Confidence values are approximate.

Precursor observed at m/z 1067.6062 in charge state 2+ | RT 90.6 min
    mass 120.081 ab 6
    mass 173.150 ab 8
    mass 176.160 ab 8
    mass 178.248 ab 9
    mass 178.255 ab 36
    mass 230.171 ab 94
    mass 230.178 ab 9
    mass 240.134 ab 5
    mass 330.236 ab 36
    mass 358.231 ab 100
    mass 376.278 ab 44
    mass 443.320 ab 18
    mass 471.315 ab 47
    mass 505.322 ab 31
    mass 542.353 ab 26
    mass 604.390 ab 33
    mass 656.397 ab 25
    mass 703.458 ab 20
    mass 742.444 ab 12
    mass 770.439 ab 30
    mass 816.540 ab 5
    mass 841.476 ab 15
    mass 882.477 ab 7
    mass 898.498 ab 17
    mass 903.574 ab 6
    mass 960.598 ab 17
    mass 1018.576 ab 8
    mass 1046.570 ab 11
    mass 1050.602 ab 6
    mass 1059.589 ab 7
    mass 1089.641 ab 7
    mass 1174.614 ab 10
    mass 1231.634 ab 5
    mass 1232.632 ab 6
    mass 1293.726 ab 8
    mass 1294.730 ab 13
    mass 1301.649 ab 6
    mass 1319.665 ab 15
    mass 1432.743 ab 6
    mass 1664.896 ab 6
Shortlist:
#1 (+229.16)-QIANNAGFEGSIVVEK(+229.16) (99%)
Precursor error: +6.7 ppm
Explained intensity: 80%
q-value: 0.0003
Species: Desulfitobacterium hafniense
Measured neutral mass: 2133.198 Da
Stretches of unproven order: none
Matched peaks:
120.081 → immonium F
230.171 → cleaved tag
330.236 → a1+
358.231 → b1+
376.278 → y1+
443.320 → a2+
471.315 → b2+
505.322 → y2+
542.353 → b3+
604.390 → y3+
656.397 → b4+
703.458 → y4+
742.444 → a5+
770.439 → b5+
816.540 → y5+
841.476 → b6+
898.498 → b7+
903.574 → y6+
960.598 → y7+
1089.641 → y8+
1174.614 → b9+
1231.634 → b10+
1232.632 → b10+ isotope
1293.726 → y10+
1301.649 → b11-NH3+

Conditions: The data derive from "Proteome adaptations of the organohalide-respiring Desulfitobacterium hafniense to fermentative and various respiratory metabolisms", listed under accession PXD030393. Material from Desulfitobacterium hafniense DCB-2 was analysed. Sample details: strain: DCB-2; material: cells; extract: OFF-Gel peptide fraction; fraction: 03. Proteins were digested with trypsin. Instrument and fragmentation method: Orbitrap Fusion Lumos, HCD.